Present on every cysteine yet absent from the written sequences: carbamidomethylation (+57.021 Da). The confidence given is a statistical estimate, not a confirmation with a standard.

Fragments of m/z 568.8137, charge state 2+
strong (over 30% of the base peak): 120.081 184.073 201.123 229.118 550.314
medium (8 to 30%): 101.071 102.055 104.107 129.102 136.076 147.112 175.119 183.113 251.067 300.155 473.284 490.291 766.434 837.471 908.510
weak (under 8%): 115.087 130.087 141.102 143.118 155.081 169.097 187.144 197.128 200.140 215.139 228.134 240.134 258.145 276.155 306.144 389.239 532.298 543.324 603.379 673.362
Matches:
1. DLAAYLTLEK, high
PTMs: none | Formula: C52H85N11O17 | Precursor error: +0.3 ppm | Neutral mass: 1135.613 Da | Order not fixed by the main ion series: D1-L2, Y5-L6
Assigned peaks:
y_1: 147.112
y_2: 276.155
y_3: 389.239
y_4: 490.291
y_6: 766.434
y_7: 837.471
y_8: 908.510
b_2: 229.118
b_3: 300.155
y_1-18: 129.102
y_1-17: 130.087
y_2-18: 258.145
a_2: 201.123
int LT-28: 187.144
int LT-18: 197.128
int LT: 215.139
int AAY: 306.144
E immonium: 102.055
Y immonium: 136.076

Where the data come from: Sample organism: Chlorella vulgaris. Recorded for this sample: material: whole cells; treatment: spark discharge; extract: pellet; time: directly processed. Cleavage enzyme: trypsin. Spectra were acquired by HCD fragmentation; the instrument was Q Exactive.